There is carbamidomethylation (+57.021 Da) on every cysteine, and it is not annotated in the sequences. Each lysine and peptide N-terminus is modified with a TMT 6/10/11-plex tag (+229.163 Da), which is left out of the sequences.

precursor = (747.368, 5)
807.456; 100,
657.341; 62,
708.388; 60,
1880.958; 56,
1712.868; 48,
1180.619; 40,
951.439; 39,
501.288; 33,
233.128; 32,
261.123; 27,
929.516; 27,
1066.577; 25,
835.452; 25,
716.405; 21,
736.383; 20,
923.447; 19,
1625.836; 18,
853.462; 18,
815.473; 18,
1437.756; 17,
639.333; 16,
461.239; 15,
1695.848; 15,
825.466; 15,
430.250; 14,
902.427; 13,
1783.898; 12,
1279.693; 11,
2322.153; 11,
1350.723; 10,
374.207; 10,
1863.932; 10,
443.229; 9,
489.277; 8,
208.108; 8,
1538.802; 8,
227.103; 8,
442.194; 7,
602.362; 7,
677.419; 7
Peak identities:
657.341  b5-H3PO4
1880.958  y18
1712.868  y16
1180.619  y10
951.439  b7
501.288  b3
233.128  int. PY-CO
261.123  int. PY
929.516  y8
1066.577  y9
716.405  y6
923.447  a7
1625.836  y15
853.462  b7-H3PO4
815.473  y7
1437.756  y13
461.239  int. PYLS
1695.848  y16-NH3
430.250  b2
1783.898  y17
1279.693  y11
2322.153  y22
1350.723  y12
374.207  int. PYL
1863.932  y18-NH3
489.277  y4
1538.802  y14
227.103  int. PE
442.194  int. PETN
602.362  y5
Candidates:
  AEASS[Phospho]PVPYLSPETNPASSTSAVNHNVNLTNVR (70%)
  AEAS[Phospho]SPVPYLSPETNPASSTSAVNHNVNLTNVR (30%)
Localization is not certain.
Protein: Tight junction protein 1 (TJP1, Q07157); Residues: 923-955; Species: Homo sapiens; Neutral mass: 3731.804 Da

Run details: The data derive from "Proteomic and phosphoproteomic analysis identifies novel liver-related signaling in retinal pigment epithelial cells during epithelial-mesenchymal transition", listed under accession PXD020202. The sample analysed here came from Homo sapiens. Conditions of this sample: strain: hiPSC-derived retinal pigment epithelium (from IMR-90 fibroblast iPSCs); material: cells. Protein cleavage by trypsin. Data were collected on Q Exactive. The peak lists were processed by MaxQuant, which moves fragments of known charge to their 1+ m/z.